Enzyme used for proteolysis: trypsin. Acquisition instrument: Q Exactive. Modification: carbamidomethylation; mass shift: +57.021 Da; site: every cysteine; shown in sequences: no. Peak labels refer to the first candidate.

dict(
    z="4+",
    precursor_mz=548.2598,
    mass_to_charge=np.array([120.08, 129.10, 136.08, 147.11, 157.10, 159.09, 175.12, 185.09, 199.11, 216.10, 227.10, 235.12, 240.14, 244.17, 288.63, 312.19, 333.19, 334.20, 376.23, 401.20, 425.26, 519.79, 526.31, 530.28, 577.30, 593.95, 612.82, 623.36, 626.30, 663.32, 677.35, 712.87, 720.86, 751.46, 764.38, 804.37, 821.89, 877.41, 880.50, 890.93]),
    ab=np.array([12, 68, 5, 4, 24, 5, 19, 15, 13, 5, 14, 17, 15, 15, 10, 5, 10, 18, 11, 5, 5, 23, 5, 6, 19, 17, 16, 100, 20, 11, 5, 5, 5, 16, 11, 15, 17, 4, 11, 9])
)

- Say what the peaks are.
  157.10 (a_2+), 175.12 (y_1+), 185.09 (b_2+), 199.11 (internal-PT), 227.10 (internal-PE), 235.12 (internal-PH), 312.19 (y_5++), 376.23 (y_6++), 425.26 (y_3+), 519.79 (y_9++), 526.31 (y_4+), 577.30 (y_10++), 593.95 (y_16+++), 612.82 (y_11++), 623.36 (y_5+), 626.30 (y_17+++), 677.35 (y_12++), 720.86 (y_13++), 751.46 (y_6+), 764.38 (y_14++), 821.89 (y_15++), 880.50 (y_7+)

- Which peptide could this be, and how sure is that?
  1) SPEPHDSSEADSAEKPTHIR [0.99]

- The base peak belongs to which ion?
  m/z 623.36 is due to y_5+, that is, the last 5 residues (PTHIR), charge 1+.

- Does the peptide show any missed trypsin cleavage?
  Missed cleavages: none.